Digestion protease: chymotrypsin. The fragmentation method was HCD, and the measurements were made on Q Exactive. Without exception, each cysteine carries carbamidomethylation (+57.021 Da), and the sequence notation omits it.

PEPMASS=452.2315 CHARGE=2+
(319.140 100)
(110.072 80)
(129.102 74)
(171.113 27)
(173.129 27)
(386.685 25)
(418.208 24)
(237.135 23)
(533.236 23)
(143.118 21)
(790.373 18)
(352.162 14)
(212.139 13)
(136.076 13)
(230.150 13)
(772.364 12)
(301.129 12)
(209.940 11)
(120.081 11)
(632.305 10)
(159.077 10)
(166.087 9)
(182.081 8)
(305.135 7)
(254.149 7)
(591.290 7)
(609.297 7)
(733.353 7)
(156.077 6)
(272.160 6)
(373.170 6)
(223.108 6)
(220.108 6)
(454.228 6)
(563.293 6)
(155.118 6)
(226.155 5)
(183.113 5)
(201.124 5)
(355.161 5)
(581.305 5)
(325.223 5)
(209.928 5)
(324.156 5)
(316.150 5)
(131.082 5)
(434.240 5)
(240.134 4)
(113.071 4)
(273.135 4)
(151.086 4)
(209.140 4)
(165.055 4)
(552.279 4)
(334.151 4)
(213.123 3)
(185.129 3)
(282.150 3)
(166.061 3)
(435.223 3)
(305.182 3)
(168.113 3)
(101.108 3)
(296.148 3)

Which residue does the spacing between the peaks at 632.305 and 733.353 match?
The gap is 101.048, which matches threonine (T), residue mass 101.048.

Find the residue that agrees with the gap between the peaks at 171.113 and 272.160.
Observed 101.047, residue mass 101.048, matched to threonine (T).

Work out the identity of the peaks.
mz,ion
110.072,immonium H
131.082,int(GT-CO)
136.076,immonium Y
143.118,a2
159.077,int(GT)
171.113,b2
173.129,int(TV-CO)
182.081,y1
183.113,int(TV-H2O)
201.124,int(TV)
209.140,int(VH-CO)
237.135,int(VH)
254.149,b3-H2O
272.160,b3
301.129,y2-H2O
316.150,int(TVD)
319.140,y2
352.162,int(DVH)
373.170,int(GTVD)
386.685,y7-H2O 2+
418.208,y3
533.236,y4
632.305,y5
733.353,y6
772.364,y7-H2O
790.373,y7

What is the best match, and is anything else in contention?
  LGTVDVHY [99%]